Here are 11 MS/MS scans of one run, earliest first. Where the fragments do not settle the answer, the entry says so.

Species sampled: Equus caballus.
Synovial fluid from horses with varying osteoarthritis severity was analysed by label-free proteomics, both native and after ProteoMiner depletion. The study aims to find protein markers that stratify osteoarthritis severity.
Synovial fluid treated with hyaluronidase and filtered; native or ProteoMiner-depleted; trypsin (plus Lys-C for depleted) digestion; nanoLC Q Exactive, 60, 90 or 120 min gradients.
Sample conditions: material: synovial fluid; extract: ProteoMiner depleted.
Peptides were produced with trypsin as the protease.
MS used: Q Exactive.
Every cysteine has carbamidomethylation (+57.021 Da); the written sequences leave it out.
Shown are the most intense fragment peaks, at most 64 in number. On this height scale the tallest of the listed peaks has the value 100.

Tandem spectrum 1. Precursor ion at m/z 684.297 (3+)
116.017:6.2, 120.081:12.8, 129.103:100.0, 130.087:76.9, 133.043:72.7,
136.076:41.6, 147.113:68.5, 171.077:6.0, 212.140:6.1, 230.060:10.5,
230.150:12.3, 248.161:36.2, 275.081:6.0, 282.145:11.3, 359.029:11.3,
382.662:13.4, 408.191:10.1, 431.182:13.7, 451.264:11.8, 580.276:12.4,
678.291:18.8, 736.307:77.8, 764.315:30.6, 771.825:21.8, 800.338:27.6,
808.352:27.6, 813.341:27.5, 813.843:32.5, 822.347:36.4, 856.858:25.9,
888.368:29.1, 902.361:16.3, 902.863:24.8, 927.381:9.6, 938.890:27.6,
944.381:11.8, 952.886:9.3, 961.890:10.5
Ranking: {"CNRGFEYSERGDATCTK": "99%"}
Peak labels:
116.017:6.2 [none], 120.081:12.8 [imm. F], 129.103:100.0 [y1-H2O], 130.087:76.9 [y1-NH3], 133.043:72.7 [a1],
136.076:41.6 [imm. Y], 147.113:68.5 [y1], 171.077:6.0 [none], 212.140:6.1 [none], 230.060:10.5 [none],
230.150:12.3 [y2-H2O], 248.161:36.2 [y2], 275.081:6.0 [b2], 282.145:11.3 [none], 359.029:11.3 [none],
382.662:13.4 [b6^2], 408.191:10.1 [y3], 431.182:13.7 [b3], 451.264:11.8 [none], 580.276:12.4 [y5],
678.291:18.8 [precursor-H2O^3], 736.307:77.8 [b12^2], 764.315:30.6 [b6], 771.825:21.8 [b13^2], 800.338:27.6 [none],
808.352:27.6 [none], 813.341:27.5 [b14-H2O^2], 813.843:32.5 [b14-NH3^2], 822.347:36.4 [b14^2], 856.858:25.9 [none],
888.368:29.1 [none], 902.361:16.3 [b15^2], 902.863:24.8 [b15^2 isotope], 927.381:9.6 [b7], 938.890:27.6 [none],
944.381:11.8 [b16-NH3^2], 952.886:9.3 [b16^2], 961.890:10.5 [none]

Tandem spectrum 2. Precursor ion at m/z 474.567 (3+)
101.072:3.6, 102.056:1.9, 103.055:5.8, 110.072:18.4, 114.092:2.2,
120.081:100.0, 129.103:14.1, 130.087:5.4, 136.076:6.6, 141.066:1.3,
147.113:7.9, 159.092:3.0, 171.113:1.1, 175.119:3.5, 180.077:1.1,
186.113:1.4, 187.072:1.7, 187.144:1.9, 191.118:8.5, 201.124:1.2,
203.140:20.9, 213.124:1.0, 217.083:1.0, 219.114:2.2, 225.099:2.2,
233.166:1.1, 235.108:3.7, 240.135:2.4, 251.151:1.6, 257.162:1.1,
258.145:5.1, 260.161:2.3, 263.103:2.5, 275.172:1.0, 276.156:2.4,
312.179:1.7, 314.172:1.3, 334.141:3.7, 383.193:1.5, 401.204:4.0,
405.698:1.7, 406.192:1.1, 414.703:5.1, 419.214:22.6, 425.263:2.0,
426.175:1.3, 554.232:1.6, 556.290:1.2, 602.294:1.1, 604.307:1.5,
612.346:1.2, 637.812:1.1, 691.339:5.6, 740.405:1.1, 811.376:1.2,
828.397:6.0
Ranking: no reliable match

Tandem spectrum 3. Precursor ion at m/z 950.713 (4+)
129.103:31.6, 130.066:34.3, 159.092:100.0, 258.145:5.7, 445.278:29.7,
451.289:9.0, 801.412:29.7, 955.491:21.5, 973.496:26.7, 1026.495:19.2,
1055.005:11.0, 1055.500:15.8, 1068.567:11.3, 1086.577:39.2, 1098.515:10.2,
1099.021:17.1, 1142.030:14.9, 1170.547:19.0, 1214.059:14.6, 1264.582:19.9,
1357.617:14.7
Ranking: {"KPGSSGTLSASIWTSGSSGPGSASTRHPGSSEPGSDGLQK": "90%"}
Peak labels:
129.103:31.6 [y1-H2O], 130.066:34.3 [none], 159.092:100.0 [imm. W], 258.145:5.7 [y2-NH3], 445.278:29.7 [y4],
451.289:9.0 [none], 801.412:29.7 [y8], 955.491:21.5 [b11-H2O], 973.496:26.7 [b11], 1026.495:19.2 [y21^2],
1055.005:11.0 [y22^2], 1055.500:15.8 [y22^2 isotope], 1068.567:11.3 [b12-H2O], 1086.577:39.2 [b12], 1098.515:10.2 [y23^2],
1099.021:17.1 [y23^2 isotope], 1142.030:14.9 [y24^2], 1170.547:19.0 [y25^2], 1214.059:14.6 [y26^2], 1264.582:19.9 [y27^2],
1357.617:14.7 [y28^2]

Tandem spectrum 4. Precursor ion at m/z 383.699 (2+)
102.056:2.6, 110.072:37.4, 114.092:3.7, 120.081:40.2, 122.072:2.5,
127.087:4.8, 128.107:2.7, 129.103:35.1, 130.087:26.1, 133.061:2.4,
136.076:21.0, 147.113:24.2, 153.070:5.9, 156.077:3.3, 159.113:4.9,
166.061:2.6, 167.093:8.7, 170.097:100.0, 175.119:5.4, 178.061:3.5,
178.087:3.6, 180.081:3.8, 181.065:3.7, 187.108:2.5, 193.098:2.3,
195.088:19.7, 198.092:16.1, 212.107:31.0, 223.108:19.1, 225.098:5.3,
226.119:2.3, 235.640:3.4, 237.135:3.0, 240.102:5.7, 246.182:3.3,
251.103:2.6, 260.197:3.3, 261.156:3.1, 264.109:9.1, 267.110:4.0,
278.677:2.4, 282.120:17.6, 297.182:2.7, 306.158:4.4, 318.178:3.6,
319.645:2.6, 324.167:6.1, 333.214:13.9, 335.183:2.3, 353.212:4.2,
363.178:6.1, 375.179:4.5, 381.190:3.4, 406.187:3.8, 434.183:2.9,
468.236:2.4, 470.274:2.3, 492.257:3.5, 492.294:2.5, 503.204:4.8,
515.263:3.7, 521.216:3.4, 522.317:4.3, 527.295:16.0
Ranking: no reliable match

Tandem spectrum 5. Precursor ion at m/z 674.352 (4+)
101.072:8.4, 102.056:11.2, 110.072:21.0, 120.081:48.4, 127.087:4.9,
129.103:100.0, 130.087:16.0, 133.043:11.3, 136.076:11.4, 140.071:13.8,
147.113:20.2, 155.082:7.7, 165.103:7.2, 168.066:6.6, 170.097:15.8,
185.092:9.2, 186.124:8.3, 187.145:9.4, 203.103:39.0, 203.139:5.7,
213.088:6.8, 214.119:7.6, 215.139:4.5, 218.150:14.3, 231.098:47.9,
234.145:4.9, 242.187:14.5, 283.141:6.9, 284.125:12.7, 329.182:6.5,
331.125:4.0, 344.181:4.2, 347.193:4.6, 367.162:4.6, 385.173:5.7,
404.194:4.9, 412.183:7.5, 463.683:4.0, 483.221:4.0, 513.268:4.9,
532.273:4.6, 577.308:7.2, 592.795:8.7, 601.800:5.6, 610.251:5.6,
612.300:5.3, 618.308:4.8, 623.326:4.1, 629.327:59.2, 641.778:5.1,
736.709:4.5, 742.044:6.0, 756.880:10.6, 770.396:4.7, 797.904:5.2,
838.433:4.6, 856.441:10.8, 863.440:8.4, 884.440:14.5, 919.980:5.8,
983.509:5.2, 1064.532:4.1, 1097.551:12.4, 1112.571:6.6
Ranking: {"TELKPGETLNVNFHLRTDPGQEAK": "90%"}
Peak labels:
101.072:8.4 [imm. Q], 102.056:11.2 [imm. E], 110.072:21.0 [imm. H], 120.081:48.4 [imm. F], 127.087:4.9 [int PG-CO],
129.103:100.0 [y1-H2O], 130.087:16.0 [y1-NH3], 133.043:11.3 [none], 136.076:11.4 [none], 140.071:13.8 [none],
147.113:20.2 [y1], 155.082:7.7 [int PG], 165.103:7.2 [none], 168.066:6.6 [none], 170.097:15.8 [none],
185.092:9.2 [none], 186.124:8.3 [int NV-CO], 187.145:9.4 [int TL-CO], 203.103:39.0 [a2], 203.139:5.7 [none],
213.088:6.8 [b2-H2O], 214.119:7.6 [int NV], 215.139:4.5 [int TL], 218.150:14.3 [y2], 231.098:47.9 [b2],
234.145:4.9 [none], 242.187:14.5 [int LK], 283.141:6.9 [int PGQ], 284.125:12.7 [int PGE], 329.182:6.5 [y3-H2O],
331.125:4.0 [none], 344.181:4.2 [b3], 347.193:4.6 [y3], 367.162:4.6 [none], 385.173:5.7 [int PGET],
404.194:4.9 [none], 412.183:7.5 [int PGQE], 463.683:4.0 [none], 483.221:4.0 [int PGQEA], 513.268:4.9 [none],
532.273:4.6 [y5], 577.308:7.2 [none], 592.795:8.7 [none], 601.800:5.6 [none], 610.251:5.6 [none],
612.300:5.3 [y6-NH3], 618.308:4.8 [none], 623.326:4.1 [none], 629.327:59.2 [y6], 641.778:5.1 [none],
736.709:4.5 [none], 742.044:6.0 [none], 756.880:10.6 [y13^2], 770.396:4.7 [none], 797.904:5.2 [y14-NH3^2],
838.433:4.6 [b8-H2O], 856.441:10.8 [b8], 863.440:8.4 [y15^2], 884.440:14.5 [none], 919.980:5.8 [y16^2],
983.509:5.2 [none], 1064.532:4.1 [none], 1097.551:12.4 [y10-NH3], 1112.571:6.6 [none]

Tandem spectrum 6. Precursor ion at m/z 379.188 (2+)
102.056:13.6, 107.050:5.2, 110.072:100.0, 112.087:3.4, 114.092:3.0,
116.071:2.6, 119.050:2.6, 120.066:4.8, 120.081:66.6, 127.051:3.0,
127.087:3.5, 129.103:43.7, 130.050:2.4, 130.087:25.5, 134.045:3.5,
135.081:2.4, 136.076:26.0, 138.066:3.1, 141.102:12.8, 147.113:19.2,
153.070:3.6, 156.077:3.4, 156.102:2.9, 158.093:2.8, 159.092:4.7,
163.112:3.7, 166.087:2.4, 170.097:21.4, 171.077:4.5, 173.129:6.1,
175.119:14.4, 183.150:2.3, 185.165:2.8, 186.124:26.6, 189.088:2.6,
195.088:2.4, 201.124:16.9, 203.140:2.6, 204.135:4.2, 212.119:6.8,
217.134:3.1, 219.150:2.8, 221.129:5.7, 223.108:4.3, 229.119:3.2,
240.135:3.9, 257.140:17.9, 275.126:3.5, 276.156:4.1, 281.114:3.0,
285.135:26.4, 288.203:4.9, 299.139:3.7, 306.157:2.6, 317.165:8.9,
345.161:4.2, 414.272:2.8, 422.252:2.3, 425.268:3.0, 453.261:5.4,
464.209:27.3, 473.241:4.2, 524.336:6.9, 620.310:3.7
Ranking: unidentified

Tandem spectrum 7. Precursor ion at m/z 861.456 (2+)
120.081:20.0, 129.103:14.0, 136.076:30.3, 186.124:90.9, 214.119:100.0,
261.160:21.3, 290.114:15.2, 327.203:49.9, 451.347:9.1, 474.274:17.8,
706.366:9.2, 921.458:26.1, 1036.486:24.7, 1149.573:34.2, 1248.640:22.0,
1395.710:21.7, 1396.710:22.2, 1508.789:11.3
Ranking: {"NVIFVIDQSGSMAGRK": "90%"}
Peak labels:
120.081:20.0 [imm. F], 129.103:14.0 [y1-H2O], 136.076:30.3 [none], 186.124:90.9 [a2], 214.119:100.0 [b2],
261.160:21.3 [int IF], 290.114:15.2 [none], 327.203:49.9 [b3], 451.347:9.1 [none], 474.274:17.8 [b4],
706.366:9.2 [y7], 921.458:26.1 [y9], 1036.486:24.7 [y10], 1149.573:34.2 [y11], 1248.640:22.0 [y12],
1395.710:21.7 [y13], 1396.710:22.2 [y13 isotope], 1508.789:11.3 [y14]

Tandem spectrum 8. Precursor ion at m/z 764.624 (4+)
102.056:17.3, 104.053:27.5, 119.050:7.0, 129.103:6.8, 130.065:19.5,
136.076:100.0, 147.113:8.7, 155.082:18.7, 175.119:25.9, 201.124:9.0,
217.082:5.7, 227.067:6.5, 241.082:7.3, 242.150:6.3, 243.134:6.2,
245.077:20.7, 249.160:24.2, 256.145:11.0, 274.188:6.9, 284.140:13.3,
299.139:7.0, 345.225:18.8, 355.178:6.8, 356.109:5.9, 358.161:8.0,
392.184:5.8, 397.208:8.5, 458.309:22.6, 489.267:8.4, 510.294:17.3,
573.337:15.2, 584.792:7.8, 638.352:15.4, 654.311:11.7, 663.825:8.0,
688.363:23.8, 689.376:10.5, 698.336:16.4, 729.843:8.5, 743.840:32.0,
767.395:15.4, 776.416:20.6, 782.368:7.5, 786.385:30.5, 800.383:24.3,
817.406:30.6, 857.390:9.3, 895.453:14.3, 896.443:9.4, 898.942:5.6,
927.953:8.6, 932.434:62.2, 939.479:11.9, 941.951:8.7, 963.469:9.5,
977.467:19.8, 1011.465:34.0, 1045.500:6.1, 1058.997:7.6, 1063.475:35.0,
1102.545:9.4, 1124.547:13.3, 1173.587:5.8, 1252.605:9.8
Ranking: {"IPERSGAGREDSACIPWAYYSTVDQVK": "90%"}
Peak labels:
102.056:17.3 [imm. E], 104.053:27.5 [none], 119.050:7.0 [none], 129.103:6.8 [y1-H2O], 130.065:19.5 [none],
136.076:100.0 [imm. Y], 147.113:8.7 [y1], 155.082:18.7 [none], 175.119:25.9 [none], 201.124:9.0 [none],
217.082:5.7 [none], 227.067:6.5 [none], 241.082:7.3 [none], 242.150:6.3 [none], 243.134:6.2 [none],
245.077:20.7 [none], 249.160:24.2 [none], 256.145:11.0 [none], 274.188:6.9 [none], 284.140:13.3 [none],
299.139:7.0 [none], 345.225:18.8 [none], 355.178:6.8 [int PWA], 356.109:5.9 [none], 358.161:8.0 [none],
392.184:5.8 [none], 397.208:8.5 [none], 458.309:22.6 [none], 489.267:8.4 [y4], 510.294:17.3 [none],
573.337:15.2 [none], 584.792:7.8 [b11^2], 638.352:15.4 [none], 654.311:11.7 [none], 663.825:8.0 [b13^2],
688.363:23.8 [none], 689.376:10.5 [none], 698.336:16.4 [none], 729.843:8.5 [none], 743.840:32.0 [b14^2],
767.395:15.4 [none], 776.416:20.6 [y7], 782.368:7.5 [y20^3], 786.385:30.5 [none], 800.383:24.3 [b15^2],
817.406:30.6 [none], 857.390:9.3 [none], 895.453:14.3 [none], 896.443:9.4 [none], 898.942:5.6 [none],
927.953:8.6 [none], 932.434:62.2 [none], 939.479:11.9 [y8], 941.951:8.7 [b17^2], 963.469:9.5 [none],
977.467:19.8 [b18^2], 1011.465:34.0 [none], 1045.500:6.1 [none], 1058.997:7.6 [b19^2], 1063.475:35.0 [none],
1102.545:9.4 [y9], 1124.547:13.3 [none], 1173.587:5.8 [y10], 1252.605:9.8 [none]
Likely co-fragmented peptide: LYDELLQSYQEK (2+, m/z 764.88): b3 392.184, y5 654.311, y7 895.453, y10 1252.605

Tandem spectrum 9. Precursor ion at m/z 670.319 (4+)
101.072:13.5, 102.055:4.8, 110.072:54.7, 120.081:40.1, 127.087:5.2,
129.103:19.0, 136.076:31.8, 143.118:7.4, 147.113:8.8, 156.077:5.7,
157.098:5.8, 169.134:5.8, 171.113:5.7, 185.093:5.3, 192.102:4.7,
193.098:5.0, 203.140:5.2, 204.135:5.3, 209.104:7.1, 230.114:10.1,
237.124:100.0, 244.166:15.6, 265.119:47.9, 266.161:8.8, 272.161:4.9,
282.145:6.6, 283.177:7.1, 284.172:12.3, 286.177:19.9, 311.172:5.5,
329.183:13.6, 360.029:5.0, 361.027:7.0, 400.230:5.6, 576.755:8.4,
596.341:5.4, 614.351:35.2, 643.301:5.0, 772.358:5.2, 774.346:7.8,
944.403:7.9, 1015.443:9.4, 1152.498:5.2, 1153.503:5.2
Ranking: {"TYVPPSTSQGLFTFHADWCQAHK": "90%"}
Peak labels:
101.072:13.5 [imm. Q], 102.055:4.8 [none], 110.072:54.7 [imm. H], 120.081:40.1 [imm. F], 127.087:5.2 [none],
129.103:19.0 [y1-H2O], 136.076:31.8 [imm. Y], 143.118:7.4 [int GL-CO], 147.113:8.8 [y1], 156.077:5.7 [none],
157.098:5.8 [int PS-CO], 169.134:5.8 [none], 171.113:5.7 [int GL], 185.093:5.3 [int PS], 192.102:4.7 [none],
193.098:5.0 [none], 203.140:5.2 [none], 204.135:5.3 [none], 209.104:7.1 [int HA], 230.114:10.1 [none],
237.124:100.0 [a2], 244.166:15.6 [none], 265.119:47.9 [b2], 266.161:8.8 [y2-H2O], 272.161:4.9 [none],
282.145:6.6 [int PPS], 283.177:7.1 [none], 284.172:12.3 [y2], 286.177:19.9 [none], 311.172:5.5 [none],
329.183:13.6 [none], 360.029:5.0 [none], 361.027:7.0 [none], 400.230:5.6 [none], 576.755:8.4 [y9^2],
596.341:5.4 [none], 614.351:35.2 [none], 643.301:5.0 [y5], 772.358:5.2 [y20^3], 774.346:7.8 [y12^2],
944.403:7.9 [y7], 1015.443:9.4 [y8], 1152.498:5.2 [y9], 1153.503:5.2 [y9 isotope]

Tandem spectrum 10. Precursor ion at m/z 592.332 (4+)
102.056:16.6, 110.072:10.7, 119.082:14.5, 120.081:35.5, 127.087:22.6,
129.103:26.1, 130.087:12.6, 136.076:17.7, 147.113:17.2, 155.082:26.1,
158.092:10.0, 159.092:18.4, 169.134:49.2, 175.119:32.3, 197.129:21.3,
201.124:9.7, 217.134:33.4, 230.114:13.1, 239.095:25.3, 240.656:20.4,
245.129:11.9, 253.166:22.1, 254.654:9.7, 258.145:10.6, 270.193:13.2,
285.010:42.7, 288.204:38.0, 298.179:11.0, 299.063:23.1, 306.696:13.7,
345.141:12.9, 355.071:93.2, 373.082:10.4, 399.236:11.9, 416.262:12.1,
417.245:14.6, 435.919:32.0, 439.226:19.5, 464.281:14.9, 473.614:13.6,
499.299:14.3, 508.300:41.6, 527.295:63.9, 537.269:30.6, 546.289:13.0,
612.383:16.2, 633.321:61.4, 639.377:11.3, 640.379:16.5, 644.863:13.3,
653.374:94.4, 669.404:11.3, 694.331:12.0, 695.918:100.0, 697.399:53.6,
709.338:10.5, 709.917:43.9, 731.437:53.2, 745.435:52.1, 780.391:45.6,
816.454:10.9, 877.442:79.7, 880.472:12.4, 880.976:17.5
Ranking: {"LRTHVESLRVNLAPFSEELR": "99%"}
Peak labels:
102.056:16.6 [imm. E], 110.072:10.7 [imm. H], 119.082:14.5 [none], 120.081:35.5 [imm. F], 127.087:22.6 [b2-NH3^2],
129.103:26.1 [none], 130.087:12.6 [none], 136.076:17.7 [none], 147.113:17.2 [none], 155.082:26.1 [none],
158.092:10.0 [y1-NH3], 159.092:18.4 [none], 169.134:49.2 [none], 175.119:32.3 [y1], 197.129:21.3 [none],
201.124:9.7 [int SL], 217.134:33.4 [int PF-CO], 230.114:13.1 [none], 239.095:25.3 [none], 240.656:20.4 [none],
245.129:11.9 [int PF], 253.166:22.1 [b2-NH3], 254.654:9.7 [b4^2], 258.145:10.6 [none], 270.193:13.2 [b2],
285.010:42.7 [none], 288.204:38.0 [y2], 298.179:11.0 [none], 299.063:23.1 [none], 306.696:13.7 [none],
345.141:12.9 [none], 355.071:93.2 [none], 373.082:10.4 [none], 399.236:11.9 [y3-H2O], 416.262:12.1 [none],
417.245:14.6 [y3], 435.919:32.0 [b11^3], 439.226:19.5 [y7^2], 464.281:14.9 [none], 473.614:13.6 [b12^3],
499.299:14.3 [none], 508.300:41.6 [b4], 527.295:63.9 [none], 537.269:30.6 [none], 546.289:13.0 [y4],
612.383:16.2 [none], 633.321:61.4 [y5], 639.377:11.3 [none], 640.379:16.5 [none], 644.863:13.3 [b11-NH3^2],
653.374:94.4 [b11^2], 669.404:11.3 [none], 694.331:12.0 [none], 695.918:100.0 [none], 697.399:53.6 [none],
709.338:10.5 [none], 709.917:43.9 [b12^2], 731.437:53.2 [none], 745.435:52.1 [b13^2], 780.391:45.6 [y6],
816.454:10.9 [none], 877.442:79.7 [y7], 880.472:12.4 [y15^2], 880.976:17.5 [y15^2 isotope]

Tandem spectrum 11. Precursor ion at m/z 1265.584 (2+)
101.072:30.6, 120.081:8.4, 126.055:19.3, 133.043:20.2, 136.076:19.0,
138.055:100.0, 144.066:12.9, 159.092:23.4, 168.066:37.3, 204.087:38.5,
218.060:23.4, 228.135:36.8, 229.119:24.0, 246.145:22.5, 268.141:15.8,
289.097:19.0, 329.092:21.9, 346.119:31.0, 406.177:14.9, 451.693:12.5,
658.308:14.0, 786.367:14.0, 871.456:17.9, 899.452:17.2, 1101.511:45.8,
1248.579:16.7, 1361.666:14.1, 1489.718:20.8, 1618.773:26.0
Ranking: {"QRAACAQLSDFLQEYGTQGCQV": "85%"}
Peak labels:
101.072:30.6 [a1], 120.081:8.4 [imm. F], 126.055:19.3 [none], 133.043:20.2 [imm. C(cam)], 136.076:19.0 [imm. Y],
138.055:100.0 [none], 144.066:12.9 [none], 159.092:23.4 [none], 168.066:37.3 [none], 204.087:38.5 [none],
218.060:23.4 [int GC], 228.135:36.8 [y2-H2O], 229.119:24.0 [y2-NH3], 246.145:22.5 [y2], 268.141:15.8 [b2-NH3],
289.097:19.0 [int CQ], 329.092:21.9 [none], 346.119:31.0 [int QGC], 406.177:14.9 [y3], 451.693:12.5 [none],
658.308:14.0 [b6], 786.367:14.0 [b7], 871.456:17.9 [a8], 899.452:17.2 [b8], 1101.511:45.8 [b10],
1248.579:16.7 [b11], 1361.666:14.1 [b12], 1489.718:20.8 [b13], 1618.773:26.0 [b14]